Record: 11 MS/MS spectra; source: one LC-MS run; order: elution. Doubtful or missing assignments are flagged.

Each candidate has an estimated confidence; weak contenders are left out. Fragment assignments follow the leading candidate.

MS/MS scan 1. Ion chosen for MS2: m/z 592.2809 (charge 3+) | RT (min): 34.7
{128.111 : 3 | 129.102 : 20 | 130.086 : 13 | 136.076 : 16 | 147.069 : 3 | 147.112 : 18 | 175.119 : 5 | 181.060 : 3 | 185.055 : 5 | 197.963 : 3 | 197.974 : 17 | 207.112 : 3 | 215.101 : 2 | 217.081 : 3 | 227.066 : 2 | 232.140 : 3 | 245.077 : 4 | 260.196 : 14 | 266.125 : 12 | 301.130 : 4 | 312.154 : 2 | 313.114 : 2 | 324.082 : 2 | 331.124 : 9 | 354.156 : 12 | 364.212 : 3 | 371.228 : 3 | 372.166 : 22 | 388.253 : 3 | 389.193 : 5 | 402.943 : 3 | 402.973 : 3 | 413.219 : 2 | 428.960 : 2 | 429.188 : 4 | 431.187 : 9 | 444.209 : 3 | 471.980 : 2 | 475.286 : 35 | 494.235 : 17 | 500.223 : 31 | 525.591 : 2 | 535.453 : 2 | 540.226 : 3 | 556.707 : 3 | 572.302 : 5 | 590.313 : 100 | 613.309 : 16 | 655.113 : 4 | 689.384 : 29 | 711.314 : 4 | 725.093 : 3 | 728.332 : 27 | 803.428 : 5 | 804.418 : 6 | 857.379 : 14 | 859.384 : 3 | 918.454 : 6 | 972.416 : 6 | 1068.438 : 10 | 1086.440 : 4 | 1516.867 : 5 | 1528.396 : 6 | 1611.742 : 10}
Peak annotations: 147.11 -> y1 +K, 260.20 -> y2 +L, 388.25 -> y3 +Q, 475.29 -> y4 +S, 590.31 -> y5 +D, 689.38 -> y6 +V, 803.43 -> y7 +N, 918.45 -> y8 +N[+0.9840], 372.17 -> b3 +AYH, 500.22 -> b4 +Q, 613.31 -> b5 +L, 728.33 -> b6 +D, 857.38 -> b7 +E, 429.19 -> b7²⁺, 972.42 -> b8 +N[+0.9840], 1086.44 -> b9 +N, 129.10 -> y1-H2O, 130.09 -> y1-NH3, 371.23 -> y3-NH3, 572.30 -> y5-H2O, 354.16 -> b3-H2O, 711.31 -> b6-NH3, 1068.44 -> b9-H2O, 207.11 -> a2, 215.10 -> int(VD), 217.08 -> int(DE-CO), 227.07 -> int(DE-H2O), 245.08 -> int(DE), 266.13 -> int(HQ), 301.13 -> int(YH), 313.11 -> int(DSQ-H2O), 331.12 -> int(DSQ), 444.21 -> int(DSQL), 494.24 -> int(HQLD), 136.08 -> imm. Y
Putative peptide: AYHQLDEN[+0.9840]NVDSQLK, probability 0.85; AYHQLDENN[+0.9840]VDSQLK, probability 0.10
The peaks do not settle the modification site.

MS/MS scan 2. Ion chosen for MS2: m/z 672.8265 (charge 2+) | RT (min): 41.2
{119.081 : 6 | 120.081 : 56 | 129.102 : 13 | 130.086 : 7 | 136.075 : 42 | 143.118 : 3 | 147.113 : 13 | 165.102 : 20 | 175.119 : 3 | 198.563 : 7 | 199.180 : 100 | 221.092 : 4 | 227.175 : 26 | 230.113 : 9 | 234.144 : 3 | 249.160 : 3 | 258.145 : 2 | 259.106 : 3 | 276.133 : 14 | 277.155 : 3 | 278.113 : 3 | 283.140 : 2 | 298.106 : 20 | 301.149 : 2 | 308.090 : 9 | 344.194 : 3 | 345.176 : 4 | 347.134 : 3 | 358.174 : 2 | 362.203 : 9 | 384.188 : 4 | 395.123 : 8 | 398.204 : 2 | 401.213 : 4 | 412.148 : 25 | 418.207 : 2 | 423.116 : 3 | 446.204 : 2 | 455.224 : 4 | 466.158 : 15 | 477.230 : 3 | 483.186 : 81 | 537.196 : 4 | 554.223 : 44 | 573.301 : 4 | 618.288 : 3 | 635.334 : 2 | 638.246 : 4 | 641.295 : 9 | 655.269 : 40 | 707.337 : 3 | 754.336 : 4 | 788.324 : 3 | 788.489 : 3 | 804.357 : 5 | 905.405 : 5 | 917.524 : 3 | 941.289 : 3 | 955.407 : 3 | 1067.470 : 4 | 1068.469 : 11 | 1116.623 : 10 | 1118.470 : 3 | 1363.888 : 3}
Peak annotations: 147.11 -> y1 +K, 298.11 -> y2 +C[+47.9847], 412.15 -> y3 +N, 483.19 -> y4 +A, 554.22 -> y5 +A, 655.27 -> y6 +T, 754.34 -> y7 +V, 955.41 -> y10 +GGS, 1118.47 -> y11 +Y, 227.18 -> b2 +II, 129.10 -> y1-H2O, 130.09 -> y1-NH3, 395.12 -> y3-NH3, 466.16 -> y4-NH3, 537.20 -> y5-NH3, 638.25 -> y6-NH3, 573.30 -> b6-H2O, 199.18 -> a2, 221.09 -> int(YG), 249.16 -> int(IY-CO), 277.16 -> int(IY), 278.11 -> int(YGG), 301.15 -> int(GGSV), 345.18 -> int(GSVT), 358.17 -> int(TAAN), 136.08 -> imm. Y
Putative peptide: IIYGGSVTAANC[+47.9847]K, probability 0.90

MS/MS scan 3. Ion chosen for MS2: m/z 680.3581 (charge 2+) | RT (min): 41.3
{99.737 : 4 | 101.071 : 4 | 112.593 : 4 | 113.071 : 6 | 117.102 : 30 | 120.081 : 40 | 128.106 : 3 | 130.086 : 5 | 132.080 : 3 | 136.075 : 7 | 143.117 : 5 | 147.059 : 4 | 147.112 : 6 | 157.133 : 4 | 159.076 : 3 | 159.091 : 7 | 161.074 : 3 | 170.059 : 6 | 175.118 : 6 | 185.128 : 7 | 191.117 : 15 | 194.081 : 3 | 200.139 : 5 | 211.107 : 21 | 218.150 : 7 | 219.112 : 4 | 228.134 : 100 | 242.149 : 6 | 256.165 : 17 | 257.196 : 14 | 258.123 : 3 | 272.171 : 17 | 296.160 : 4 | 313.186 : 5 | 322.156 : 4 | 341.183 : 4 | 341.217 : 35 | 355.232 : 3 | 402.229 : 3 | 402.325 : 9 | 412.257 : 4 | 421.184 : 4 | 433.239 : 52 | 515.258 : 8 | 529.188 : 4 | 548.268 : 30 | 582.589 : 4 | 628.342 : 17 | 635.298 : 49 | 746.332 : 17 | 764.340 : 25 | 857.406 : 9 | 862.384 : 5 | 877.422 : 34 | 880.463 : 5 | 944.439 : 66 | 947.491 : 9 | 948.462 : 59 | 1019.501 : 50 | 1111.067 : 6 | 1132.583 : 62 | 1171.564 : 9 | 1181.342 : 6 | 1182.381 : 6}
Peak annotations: 147.11 -> y1 +K, 218.15 -> y2 +A, 433.24 -> y4 +SQ, 548.27 -> y5 +N[+0.9840], 635.30 -> y6 +S, 764.34 -> y7 +E, 877.42 -> y8 +L, 948.46 -> y9 +A, 1019.50 -> y10 +A, 1132.58 -> y11 +L, 228.13 -> b2 +VQ, 341.22 -> b3 +L, 412.26 -> b4 +A, 130.09 -> y1-NH3, 746.33 -> y7-H2O, 211.11 -> b2-NH3, 200.14 -> a2, 157.13 -> int(LA-CO), 185.13 -> int(LA), 242.15 -> int(QL), 256.17 -> int(LAA), 313.19 -> int(QLA), 101.07 -> imm. Q
Putative peptide: VQLAALESN[+0.9840]SQAK, probability 0.98

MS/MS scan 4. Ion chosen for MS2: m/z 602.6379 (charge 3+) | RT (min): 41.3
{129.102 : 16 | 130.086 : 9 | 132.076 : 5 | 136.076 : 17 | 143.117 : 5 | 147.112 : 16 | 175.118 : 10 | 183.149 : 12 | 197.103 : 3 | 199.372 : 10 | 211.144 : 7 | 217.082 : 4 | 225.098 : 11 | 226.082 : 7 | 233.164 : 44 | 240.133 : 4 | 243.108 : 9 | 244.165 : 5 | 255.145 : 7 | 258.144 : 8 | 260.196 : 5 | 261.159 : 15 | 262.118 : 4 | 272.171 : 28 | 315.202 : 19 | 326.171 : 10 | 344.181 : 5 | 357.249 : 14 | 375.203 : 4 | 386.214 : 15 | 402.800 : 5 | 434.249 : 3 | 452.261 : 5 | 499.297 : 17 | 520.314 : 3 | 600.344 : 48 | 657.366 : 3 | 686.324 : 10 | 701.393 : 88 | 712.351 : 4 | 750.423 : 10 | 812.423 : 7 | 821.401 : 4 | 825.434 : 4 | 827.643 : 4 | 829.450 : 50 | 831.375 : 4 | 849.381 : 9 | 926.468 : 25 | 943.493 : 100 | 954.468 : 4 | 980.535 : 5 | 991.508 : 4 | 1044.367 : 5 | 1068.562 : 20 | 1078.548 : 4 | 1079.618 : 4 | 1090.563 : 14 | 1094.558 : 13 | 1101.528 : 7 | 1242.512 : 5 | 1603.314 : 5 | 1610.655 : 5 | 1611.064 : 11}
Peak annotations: 147.11 -> y1 +K, 315.20 -> y3 +PA, 452.26 -> y4 +H, 750.42 -> y7 +AQV, 1094.56 -> y10 +DTQ, 712.35 -> b7, 129.10 -> y1-H2O, 130.09 -> y1-NH3, 434.25 -> y4-H2O, 821.40 -> b16-H2O²⁺, 258.14 -> a3
Putative peptide: N[+0.9840]GLSEPLDTQAQVHPAK, probability 0.80

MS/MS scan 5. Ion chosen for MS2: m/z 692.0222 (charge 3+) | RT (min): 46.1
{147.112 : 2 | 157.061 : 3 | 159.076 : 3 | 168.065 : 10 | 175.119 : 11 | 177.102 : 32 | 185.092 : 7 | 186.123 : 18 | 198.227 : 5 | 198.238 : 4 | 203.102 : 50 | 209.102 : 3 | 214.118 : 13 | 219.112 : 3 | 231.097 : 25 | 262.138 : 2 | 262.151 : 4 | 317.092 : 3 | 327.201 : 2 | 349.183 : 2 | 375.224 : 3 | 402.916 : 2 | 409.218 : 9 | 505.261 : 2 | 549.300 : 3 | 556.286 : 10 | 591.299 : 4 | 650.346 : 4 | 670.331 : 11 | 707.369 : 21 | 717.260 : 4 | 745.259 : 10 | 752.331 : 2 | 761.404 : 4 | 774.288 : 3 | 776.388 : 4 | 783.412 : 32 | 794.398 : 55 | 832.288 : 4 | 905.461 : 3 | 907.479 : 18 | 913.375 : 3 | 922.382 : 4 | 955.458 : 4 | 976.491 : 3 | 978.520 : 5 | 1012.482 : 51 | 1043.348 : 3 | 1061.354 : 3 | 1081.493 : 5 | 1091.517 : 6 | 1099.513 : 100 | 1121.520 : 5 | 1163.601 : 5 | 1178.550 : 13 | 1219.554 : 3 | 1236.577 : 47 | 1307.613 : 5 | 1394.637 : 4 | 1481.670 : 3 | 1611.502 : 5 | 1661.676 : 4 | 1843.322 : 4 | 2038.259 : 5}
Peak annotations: 175.12 -> y1 +R, 262.15 -> y2 +S, 349.18 -> y3 +S, 549.30 -> y5 +SL, 650.35 -> y6 +T, 707.37 -> y7 +G, 794.40 -> y8 +S, 907.48 -> y9 +I, 978.52 -> y10 +A, 1163.60 -> y13 +GGA, 214.12 -> b2 +[+57.0215]-GV, 327.20 -> b3 +L, 776.39 -> y8-H2O, 186.12 -> a2
Putative peptide: [+57.0215]-GVLTNSPGQGGAAISGTSLSSR, probability 0.75

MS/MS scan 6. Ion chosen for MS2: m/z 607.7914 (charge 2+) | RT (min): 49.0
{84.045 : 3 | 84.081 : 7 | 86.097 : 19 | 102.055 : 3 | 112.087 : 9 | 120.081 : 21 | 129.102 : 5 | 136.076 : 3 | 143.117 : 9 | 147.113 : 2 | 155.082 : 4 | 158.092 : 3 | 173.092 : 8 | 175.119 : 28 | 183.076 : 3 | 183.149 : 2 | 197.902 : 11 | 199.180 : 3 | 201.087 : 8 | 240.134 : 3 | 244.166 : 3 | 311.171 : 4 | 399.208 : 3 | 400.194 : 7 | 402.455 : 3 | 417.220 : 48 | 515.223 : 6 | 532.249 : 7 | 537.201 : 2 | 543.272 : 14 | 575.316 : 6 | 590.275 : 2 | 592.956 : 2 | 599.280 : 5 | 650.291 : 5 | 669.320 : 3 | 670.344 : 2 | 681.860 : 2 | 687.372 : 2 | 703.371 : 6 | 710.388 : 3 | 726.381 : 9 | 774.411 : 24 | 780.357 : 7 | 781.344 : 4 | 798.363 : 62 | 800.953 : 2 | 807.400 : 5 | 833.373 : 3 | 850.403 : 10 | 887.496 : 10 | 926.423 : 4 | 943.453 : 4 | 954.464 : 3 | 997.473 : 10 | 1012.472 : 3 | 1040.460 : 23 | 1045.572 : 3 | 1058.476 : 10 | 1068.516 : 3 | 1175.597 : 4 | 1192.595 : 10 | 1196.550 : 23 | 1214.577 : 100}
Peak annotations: 175.12 -> y1 +R, 417.22 -> y3 +QN, 543.27 -> y9²⁺, 201.09 -> b2 +EA, 798.36 -> b7, 926.42 -> b8 +Q, 1040.46 -> b9 +N, 158.09 -> y1-NH3, 399.21 -> y3-H2O, 400.19 -> y3-NH3, 537.20 -> y4-NH3, 650.29 -> y5-NH3, 850.40 -> y7-NH3, 997.47 -> y8-NH3, 1068.52 -> y9-NH3, 183.08 -> b2-H2O, 780.36 -> b7-H2O, 102.06 -> a1, 173.09 -> a2, 1012.47 -> a9, 599.28 -> prec-NH3²⁺, 1214.58 -> prec, 84.05 -> imm. E-H2O, 86.10 -> imm. L/I, 112.09 -> imm. R-NH3, 120.08 -> imm. F
Putative peptide: EAFSLIDQNR and a sodium ion in place of a proton (+21.982 Da), position not fixed by the fragments, probability 0.90

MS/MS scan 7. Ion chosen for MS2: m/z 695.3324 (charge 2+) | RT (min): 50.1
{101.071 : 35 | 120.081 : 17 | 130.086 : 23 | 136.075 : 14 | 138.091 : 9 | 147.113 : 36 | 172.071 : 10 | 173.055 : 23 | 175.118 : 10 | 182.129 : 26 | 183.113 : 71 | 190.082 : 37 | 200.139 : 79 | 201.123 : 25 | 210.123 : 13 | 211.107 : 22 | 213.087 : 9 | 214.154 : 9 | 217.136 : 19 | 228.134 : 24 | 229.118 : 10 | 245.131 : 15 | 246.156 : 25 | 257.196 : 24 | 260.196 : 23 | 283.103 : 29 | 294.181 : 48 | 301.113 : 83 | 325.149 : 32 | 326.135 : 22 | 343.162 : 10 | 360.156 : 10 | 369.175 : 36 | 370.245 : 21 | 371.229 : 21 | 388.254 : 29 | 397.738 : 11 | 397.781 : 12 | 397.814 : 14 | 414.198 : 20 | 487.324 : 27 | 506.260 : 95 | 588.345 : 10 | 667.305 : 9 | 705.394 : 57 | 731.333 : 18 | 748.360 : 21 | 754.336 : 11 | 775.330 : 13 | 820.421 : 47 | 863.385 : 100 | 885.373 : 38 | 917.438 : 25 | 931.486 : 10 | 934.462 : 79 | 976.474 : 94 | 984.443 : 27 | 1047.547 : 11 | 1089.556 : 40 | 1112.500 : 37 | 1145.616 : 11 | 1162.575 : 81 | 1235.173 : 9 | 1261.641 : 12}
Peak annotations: 147.11 -> y1 +K, 294.18 -> y2 +F, 506.26 -> y4 +PD, 748.36 -> y6 +QN, 863.39 -> y7 +D, 976.47 -> y8 +I, 1089.56 -> y9 +L, 173.06 -> b2 +N[+0.9840]G, 301.11 -> b3 +Q, 414.20 -> b4 +L, 130.09 -> y1-NH3, 731.33 -> y6-NH3, 283.10 -> b3-H2O, 360.16 -> int(PDF), 101.07 -> imm. Q, 120.08 -> imm. F
Putative peptide: N[+0.9840]GQLIDQNPDFK, probability 0.98

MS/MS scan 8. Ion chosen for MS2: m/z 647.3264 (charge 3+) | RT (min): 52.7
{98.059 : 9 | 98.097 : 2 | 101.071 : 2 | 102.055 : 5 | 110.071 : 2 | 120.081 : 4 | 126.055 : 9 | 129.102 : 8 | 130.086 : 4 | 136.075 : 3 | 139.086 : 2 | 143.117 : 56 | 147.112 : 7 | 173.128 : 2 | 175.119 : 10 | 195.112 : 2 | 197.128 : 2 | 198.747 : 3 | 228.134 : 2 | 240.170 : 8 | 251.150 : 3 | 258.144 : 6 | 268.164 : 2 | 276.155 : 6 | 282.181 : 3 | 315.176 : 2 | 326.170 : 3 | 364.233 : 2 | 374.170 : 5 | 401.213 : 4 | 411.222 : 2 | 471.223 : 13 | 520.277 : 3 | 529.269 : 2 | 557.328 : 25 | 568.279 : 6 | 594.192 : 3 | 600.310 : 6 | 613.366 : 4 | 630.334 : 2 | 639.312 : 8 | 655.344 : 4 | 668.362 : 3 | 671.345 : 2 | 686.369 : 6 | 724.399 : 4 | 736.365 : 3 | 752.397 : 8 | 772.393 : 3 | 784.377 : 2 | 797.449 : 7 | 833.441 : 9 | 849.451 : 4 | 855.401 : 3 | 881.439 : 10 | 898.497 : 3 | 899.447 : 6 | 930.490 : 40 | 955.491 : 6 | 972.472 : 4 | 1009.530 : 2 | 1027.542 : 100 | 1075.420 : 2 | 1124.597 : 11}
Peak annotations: 175.12 -> y1 +R, 401.21 -> y3 +PE, 529.27 -> y4 +Q, 600.31 -> y5 +A, 671.35 -> y6 +A, 772.39 -> y7 +T, 972.47 -> y9 +AE, 197.13 -> b2 +PV, 326.17 -> b3 +E, 784.38 -> b7, 855.40 -> b8 +A, 101.07 -> imm. Q, 102.06 -> imm. E
Putative peptide: PVELESEALAETAAQPER, probability 0.90

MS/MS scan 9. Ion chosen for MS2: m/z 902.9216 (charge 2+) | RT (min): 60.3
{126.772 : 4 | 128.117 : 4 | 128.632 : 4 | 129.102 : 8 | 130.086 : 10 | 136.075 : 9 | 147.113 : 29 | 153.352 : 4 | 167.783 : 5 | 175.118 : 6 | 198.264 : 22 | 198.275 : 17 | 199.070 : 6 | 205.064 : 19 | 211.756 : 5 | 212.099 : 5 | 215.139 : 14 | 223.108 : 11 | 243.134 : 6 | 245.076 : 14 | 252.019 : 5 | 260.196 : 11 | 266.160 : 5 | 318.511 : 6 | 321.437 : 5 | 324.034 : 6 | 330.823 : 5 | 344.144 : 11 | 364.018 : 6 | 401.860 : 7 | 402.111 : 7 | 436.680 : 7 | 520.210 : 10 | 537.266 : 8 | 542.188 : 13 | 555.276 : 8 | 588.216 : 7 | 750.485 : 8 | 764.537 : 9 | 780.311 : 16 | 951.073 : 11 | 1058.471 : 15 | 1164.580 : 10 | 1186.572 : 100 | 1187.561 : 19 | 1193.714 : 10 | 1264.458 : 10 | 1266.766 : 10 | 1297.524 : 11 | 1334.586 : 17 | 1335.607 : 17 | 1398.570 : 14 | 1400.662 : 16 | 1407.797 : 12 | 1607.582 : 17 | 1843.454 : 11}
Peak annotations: 147.11 -> y1 +K, 260.20 -> y2 +L, 1186.57 -> y11, 1400.66 -> y13 +DV, 205.06 -> b2 +M[+15.9949]G, 520.21 -> b5 +SLD, 1398.57 -> b14, 129.10 -> y1-H2O, 130.09 -> y1-NH3, 555.28 -> b6-CH4SO, 1334.59 -> b14-CH4SO
Putative peptide: M[+15.9949]GSLDVPSTGSVNDFLK, carrying a sodium ion in place of a proton (+21.982 Da) at an undetermined site, probability 0.40

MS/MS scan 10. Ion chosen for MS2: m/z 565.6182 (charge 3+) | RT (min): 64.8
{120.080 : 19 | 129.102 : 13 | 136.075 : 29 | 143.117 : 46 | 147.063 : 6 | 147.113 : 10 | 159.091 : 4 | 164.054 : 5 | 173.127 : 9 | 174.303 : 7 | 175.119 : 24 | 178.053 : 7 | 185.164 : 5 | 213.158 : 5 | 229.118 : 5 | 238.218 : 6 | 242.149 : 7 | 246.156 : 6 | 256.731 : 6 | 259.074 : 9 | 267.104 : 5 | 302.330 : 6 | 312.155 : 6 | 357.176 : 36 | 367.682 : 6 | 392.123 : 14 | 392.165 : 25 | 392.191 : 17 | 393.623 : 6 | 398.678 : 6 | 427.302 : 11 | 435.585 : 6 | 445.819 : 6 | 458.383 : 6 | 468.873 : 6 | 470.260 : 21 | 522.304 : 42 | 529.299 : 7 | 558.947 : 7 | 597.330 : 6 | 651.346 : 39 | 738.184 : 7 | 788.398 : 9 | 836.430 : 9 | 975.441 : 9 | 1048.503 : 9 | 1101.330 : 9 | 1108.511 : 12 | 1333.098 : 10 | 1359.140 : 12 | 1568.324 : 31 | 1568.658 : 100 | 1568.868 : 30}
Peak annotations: 175.12 -> y1 +R, 246.16 -> y2 +A, 522.30 -> y4 +YI, 651.35 -> y5 +E, 836.43 -> y7 +NA, 242.15 -> b2 +[+57.0215]-LA, 357.18 -> b3 +D, 470.26 -> b4 +L, 1048.50 -> y9-CH4SO, 143.12 -> a1, 136.08 -> imm. Y
Putative peptide: [+57.0215]-LADLIEM[+15.9949]NAEYIAR, probability 0.70

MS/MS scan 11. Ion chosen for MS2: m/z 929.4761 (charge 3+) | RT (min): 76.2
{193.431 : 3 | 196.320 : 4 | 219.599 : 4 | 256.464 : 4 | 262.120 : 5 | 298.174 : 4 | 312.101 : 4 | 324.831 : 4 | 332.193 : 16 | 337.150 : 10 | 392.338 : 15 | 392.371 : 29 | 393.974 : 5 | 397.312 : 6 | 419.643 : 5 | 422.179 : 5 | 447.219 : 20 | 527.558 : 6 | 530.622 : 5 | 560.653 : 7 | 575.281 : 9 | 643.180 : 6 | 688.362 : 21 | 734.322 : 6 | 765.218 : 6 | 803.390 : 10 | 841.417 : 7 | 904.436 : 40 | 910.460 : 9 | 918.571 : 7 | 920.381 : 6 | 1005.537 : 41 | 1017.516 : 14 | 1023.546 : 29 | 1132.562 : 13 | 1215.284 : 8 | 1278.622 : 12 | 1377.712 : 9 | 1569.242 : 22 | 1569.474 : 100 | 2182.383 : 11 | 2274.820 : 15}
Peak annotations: 332.19 -> y3 +GQK, 447.22 -> y4 +N[+0.9840], 575.28 -> y5 +Q, 688.36 -> y6 +L, 803.39 -> y7 +D, 904.44 -> y8 +T, 1017.52 -> y9 +L, 1278.62 -> y11 +FN, 910.46 -> b9, 1023.55 -> b10 +L, 1005.54 -> b10-H2O, 1377.71 -> b14-H2O, 262.12 -> int(FN)
Putative peptide: ADTTIHLGTLPTSSLFNLTDLQN[+0.9840]GQK, probability 0.90

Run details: Organism(s): Schistosoma mansoni. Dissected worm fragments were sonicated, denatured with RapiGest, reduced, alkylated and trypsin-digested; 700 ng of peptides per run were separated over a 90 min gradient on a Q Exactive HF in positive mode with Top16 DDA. Sample conditions: material: esophageal fragment of adult worm; time: adult, 45 days after mouse infection. Digestion of the proteins employed trypsin. Instrument for these spectra: Q Exactive HF.